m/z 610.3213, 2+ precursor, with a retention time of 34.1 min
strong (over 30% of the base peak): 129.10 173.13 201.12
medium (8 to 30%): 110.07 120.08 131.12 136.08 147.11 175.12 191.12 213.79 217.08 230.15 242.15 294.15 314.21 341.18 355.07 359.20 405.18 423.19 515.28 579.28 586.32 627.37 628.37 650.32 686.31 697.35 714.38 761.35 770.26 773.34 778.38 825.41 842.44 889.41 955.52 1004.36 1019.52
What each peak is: y1 +K at 147.11; y2 +M(ox) at 294.15; y3 +E at 423.19; y5 +GV at 579.28; y6 +A at 650.32; y7 +Q at 778.38; y9 +LQ at 1019.52; b2 +SI at 201.12; b3 +L at 314.21; y1-H2O at 129.10; y2-CH4SO at 230.15; y3-H2O at 405.18; y5-CH4SO at 515.28; y6-CH4SO at 586.32; y7-CH4SO at 714.38; y7-NH3 at 761.35; y8-CH4SO at 842.44; y8-NH3 at 889.41; y9-CH4SO at 955.52; a2 at 173.13; LQ internal at 242.15
Possible identities: {"SILQQAGVEM(ox)K": "confident"}
Calculated monoisotopic mass: 1218.6278 Da
Precursor error: +0.2 ppm
Explained intensity: 65%
Bonds covered: 8 of 10
Protein: Protein mono-ADP-ribosyltransferase PARP9 (PARP9, Q8IXQ6)
Protein positions: 351-361
Neutral mass: 1218.628 Da
Order not shown by the fragments: S1-I2, G7-V8

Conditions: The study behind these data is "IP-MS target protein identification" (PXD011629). Conditions of this sample: material: SDS-PAGE gel band of immunoprecipitate; treatment: immunoprecipitation with monoclonal antibody; extract: antibody pull-down, in-gel digest. Digestion was done with trypsin. Note that fragmentation was by HCD.